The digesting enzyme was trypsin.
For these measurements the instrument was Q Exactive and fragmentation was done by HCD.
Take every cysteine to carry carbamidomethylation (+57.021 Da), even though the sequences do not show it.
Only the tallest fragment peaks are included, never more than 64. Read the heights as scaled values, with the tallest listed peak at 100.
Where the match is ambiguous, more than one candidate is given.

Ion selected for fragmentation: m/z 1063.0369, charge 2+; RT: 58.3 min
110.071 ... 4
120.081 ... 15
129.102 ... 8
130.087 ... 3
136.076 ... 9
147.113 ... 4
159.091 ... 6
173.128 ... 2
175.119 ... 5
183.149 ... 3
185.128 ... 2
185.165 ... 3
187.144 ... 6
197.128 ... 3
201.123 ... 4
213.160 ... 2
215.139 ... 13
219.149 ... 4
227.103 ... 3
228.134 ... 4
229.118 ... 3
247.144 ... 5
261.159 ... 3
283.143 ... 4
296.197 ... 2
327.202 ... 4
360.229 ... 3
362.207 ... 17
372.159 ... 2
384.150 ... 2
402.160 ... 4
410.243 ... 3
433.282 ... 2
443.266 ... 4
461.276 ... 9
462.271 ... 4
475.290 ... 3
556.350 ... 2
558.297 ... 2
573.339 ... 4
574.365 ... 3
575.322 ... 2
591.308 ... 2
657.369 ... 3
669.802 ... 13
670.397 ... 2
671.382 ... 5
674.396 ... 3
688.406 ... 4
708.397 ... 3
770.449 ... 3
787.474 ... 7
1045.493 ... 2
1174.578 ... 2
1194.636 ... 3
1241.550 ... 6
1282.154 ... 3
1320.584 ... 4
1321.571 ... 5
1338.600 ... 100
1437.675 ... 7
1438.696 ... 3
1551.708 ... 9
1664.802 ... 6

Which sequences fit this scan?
{"TLFVLNVPPYCTEESLSR": 0.99}

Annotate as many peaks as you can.
120.081 -> imm(F) | 136.076 -> imm(Y) | 173.128 -> SL-CO internal | 175.119 -> y1 | 185.165 -> VL-CO internal | 187.144 -> a2 | 197.128 -> b2-H2O | 201.123 -> SL internal | 213.160 -> VL internal | 215.139 -> b2 | 219.149 -> FV-CO internal | 228.134 -> LN internal | 247.144 -> FV internal | 261.159 -> LF internal | 327.202 -> VLN internal | 360.229 -> LFV internal | 362.207 -> b3 | 433.282 -> a4 | 443.266 -> b4-H2O | 461.276 -> b4 | 462.271 -> y4 | 556.350 -> b5-H2O | 574.365 -> b5 | 591.308 -> y5 | 669.802 -> y11 2+ | 670.397 -> b6-H2O | 671.382 -> b6-NH3 | 688.406 -> b6 | 770.449 -> b7-NH3 | 787.474 -> b7 | 1241.550 -> y10 | 1320.584 -> y11-H2O | 1321.571 -> y11-NH3 | 1338.600 -> y11 | 1437.675 -> y12 | 1551.708 -> y13 | 1664.802 -> y14